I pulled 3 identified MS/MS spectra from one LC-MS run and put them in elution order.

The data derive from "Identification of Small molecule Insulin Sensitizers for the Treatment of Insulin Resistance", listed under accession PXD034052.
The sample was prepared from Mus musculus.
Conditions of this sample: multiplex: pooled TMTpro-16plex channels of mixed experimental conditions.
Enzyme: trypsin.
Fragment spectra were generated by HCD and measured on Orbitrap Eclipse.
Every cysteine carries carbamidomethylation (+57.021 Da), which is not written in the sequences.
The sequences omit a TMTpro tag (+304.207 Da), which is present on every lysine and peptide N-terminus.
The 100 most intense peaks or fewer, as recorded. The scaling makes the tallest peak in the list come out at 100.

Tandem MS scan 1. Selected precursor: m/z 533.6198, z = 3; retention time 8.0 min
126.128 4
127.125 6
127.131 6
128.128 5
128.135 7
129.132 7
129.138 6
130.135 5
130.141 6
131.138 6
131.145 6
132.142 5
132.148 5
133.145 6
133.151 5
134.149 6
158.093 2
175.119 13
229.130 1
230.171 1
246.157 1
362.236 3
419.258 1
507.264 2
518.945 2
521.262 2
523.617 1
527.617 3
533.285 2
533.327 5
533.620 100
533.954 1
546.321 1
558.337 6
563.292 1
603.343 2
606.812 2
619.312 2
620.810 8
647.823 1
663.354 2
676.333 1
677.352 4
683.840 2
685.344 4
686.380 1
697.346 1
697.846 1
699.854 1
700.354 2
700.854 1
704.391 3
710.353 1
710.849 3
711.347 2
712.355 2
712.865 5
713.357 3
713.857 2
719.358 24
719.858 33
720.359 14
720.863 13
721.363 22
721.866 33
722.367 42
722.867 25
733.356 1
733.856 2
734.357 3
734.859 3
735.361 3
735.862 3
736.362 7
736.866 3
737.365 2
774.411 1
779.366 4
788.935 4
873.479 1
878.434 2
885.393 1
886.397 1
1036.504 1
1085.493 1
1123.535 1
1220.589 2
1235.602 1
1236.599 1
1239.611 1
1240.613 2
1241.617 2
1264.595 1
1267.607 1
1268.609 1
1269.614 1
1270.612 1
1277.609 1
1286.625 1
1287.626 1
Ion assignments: y1 +R at 175.119, y2 +A at 246.157, y5 +AQL at 558.337, y12++ at 619.312, b1 +G at 362.236, b3 +PS at 546.321, b4 +G at 603.343, b5 +T at 704.391, b10 at 1240.613, y1-NH3 at 158.093, y2-NH3 at 229.130, y7-NH3 at 779.366, y8-NH3 at 878.434, y10-NH3 at 1036.504, y11-NH3 at 1123.535, y12-NH3 at 1220.589, b5-H2O at 686.380, precursor-H2O+++ at 527.617, precursor+++ at 533.620, reporter at 126.128, reporter at 127.125, reporter at 127.131, reporter at 128.128, reporter at 128.135, reporter at 129.132, reporter at 129.138, reporter at 130.135, reporter at 130.141, reporter at 131.138, reporter at 131.145, reporter at 132.142, reporter at 132.148, reporter at 133.145, reporter at 133.151, reporter at 134.149, precursor+++ isotope at 533.954, b10 isotope at 1241.617
Leading candidate: GPSGTVSEAQLAR + a sodium ion in place of a proton (+21.982 Da) (site open), probability 0.90
Precursor neutral mass: 1597.838 Da

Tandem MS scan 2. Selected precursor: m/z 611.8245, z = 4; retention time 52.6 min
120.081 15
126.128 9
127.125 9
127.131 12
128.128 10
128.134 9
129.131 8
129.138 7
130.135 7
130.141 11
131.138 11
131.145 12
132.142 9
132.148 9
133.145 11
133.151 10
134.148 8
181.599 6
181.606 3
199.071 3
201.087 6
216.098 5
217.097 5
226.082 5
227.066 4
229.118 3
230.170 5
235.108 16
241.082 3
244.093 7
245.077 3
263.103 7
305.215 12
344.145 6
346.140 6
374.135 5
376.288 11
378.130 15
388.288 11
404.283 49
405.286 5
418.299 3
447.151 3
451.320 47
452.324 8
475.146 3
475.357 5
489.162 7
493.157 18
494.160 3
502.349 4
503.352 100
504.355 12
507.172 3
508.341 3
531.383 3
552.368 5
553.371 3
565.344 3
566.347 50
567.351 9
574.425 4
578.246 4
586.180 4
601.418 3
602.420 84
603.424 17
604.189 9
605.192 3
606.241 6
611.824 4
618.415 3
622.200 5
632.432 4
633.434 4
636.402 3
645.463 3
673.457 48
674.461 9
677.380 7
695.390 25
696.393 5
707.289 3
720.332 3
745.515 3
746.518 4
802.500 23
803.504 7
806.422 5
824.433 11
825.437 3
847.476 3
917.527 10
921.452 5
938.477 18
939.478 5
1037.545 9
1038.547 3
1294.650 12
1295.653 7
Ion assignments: y1 +K at 451.320, y2 +D at 566.347, y3 +E at 695.390, y4 +E at 824.433, y5 +N at 938.477, y6 +V at 1037.545, b1 +V at 404.283, b2 +V at 503.352, b3 +V at 602.420, b4 +A at 673.457, b5 +E at 802.500, b6 +N(+0.98) at 917.527, b9 +FDD at 1294.650, y3-H2O at 677.380, y4-H2O at 806.422, y5-NH3 at 921.452, a1 at 376.288, a2 at 475.357, a3 at 574.425, a4 at 645.463, precursor++++ at 611.824, int. AE at 201.087, int. NE-CO at 216.098, int. NE-H2O at 226.082, int. EN(+0.98)-H2O at 227.066, int. DI at 229.118, int. N(+0.98)F-CO at 235.108, int. NE at 244.093, int. EN(+0.98) at 245.077, int. N(+0.98)F at 263.103, int. DDI at 344.145, int. N(+0.98)FD at 378.130, int. N(+0.98)FDD at 493.157, int. EN(+0.98)FD at 507.172, imm F at 120.081, whole tag at 305.215, reporter at 126.128, reporter at 127.125, reporter at 127.131, reporter at 128.128, reporter at 128.134, reporter at 129.131, reporter at 129.138, reporter at 130.135, reporter at 130.141, reporter at 131.138, reporter at 131.145, reporter at 132.142, reporter at 132.148, reporter at 133.145, reporter at 133.151, reporter at 134.148, b1 isotope at 405.286, y1 isotope at 452.324, int. N(+0.98)FDD isotope at 494.160, b2 isotope at 504.355, y2 isotope at 567.351, b3 isotope at 603.424, b4 isotope at 674.461, y3 isotope at 696.393, b5 isotope at 803.504, y4 isotope at 825.437, y5 isotope at 939.478, y6 isotope at 1038.547, b9 isotope at 1295.653
Leading candidate: VVVAEN(+0.98)FDDIVNEEDK, probability 0.99
Molecular formula: C95[13C]14H172N20[15N]4O38
Share of listed intensity explained: 86%
Precursor neutral mass: 2443.269 Da
Residues whose order the peaks leave open: F7-D9

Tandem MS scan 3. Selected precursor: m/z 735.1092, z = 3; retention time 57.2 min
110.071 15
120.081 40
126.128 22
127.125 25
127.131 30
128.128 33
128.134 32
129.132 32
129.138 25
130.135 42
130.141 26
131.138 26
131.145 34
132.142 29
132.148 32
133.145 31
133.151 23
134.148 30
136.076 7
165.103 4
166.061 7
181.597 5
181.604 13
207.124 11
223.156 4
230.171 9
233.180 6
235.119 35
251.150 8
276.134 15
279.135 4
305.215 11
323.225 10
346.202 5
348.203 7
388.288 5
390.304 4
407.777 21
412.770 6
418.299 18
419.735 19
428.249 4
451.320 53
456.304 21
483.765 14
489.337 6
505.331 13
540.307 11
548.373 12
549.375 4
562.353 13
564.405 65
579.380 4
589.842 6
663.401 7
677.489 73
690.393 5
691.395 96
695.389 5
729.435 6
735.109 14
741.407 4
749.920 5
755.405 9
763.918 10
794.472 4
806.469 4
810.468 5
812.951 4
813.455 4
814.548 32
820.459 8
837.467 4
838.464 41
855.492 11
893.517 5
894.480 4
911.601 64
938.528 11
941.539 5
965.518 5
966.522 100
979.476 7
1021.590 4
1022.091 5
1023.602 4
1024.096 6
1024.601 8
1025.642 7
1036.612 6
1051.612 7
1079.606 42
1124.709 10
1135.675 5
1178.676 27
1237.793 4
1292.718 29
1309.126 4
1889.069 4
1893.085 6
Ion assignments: y1 +K at 451.320, y2 +L at 564.405, y3 +L at 677.489, y4 +H at 814.548, y4++ at 407.777, y5 +P at 911.601, y5++ at 456.304, y6 +N at 1025.642, y7 +V at 1124.709, y8 +I at 1237.793, y13++ at 893.517, b1 +L at 418.299, b2 +S at 505.331, b3 +G at 562.353, b4 +E at 691.395, b5 +F at 838.464, b6 +Q at 966.522, b7 +I at 1079.606, b8 +V at 1178.676, b9 +N at 1292.718, b11++ +PH at 763.918, b12++ +L at 820.459, b11-NH3++ at 755.405, a1 at 390.304, a4 at 663.401, a5 at 810.468, a6 at 938.528, a7 at 1051.612, precursor-NH3+++ at 729.435, precursor+++ at 735.109, int. PH-CO at 207.124, int. HL-CO at 223.156, int. PH at 235.119, int. HL at 251.150, int. FQ at 276.134, int. PHL at 348.203, imm H at 110.071, imm F at 120.081, whole tag at 305.215, reporter at 126.128, reporter at 127.125, reporter at 127.131, reporter at 128.128, reporter at 128.134, reporter at 129.132, reporter at 129.138, reporter at 130.135, reporter at 130.141, reporter at 131.138, reporter at 131.145, reporter at 132.142, reporter at 132.148, reporter at 133.145, reporter at 133.151, reporter at 134.148
Leading candidate: LSGEFQIVNPHLLK, probability 0.99
Molecular formula: C90[13C]14H169N21[15N]4O26
Share of listed intensity explained: 84%
Precursor neutral mass: 2202.306 Da
Residues whose order the peaks leave open: none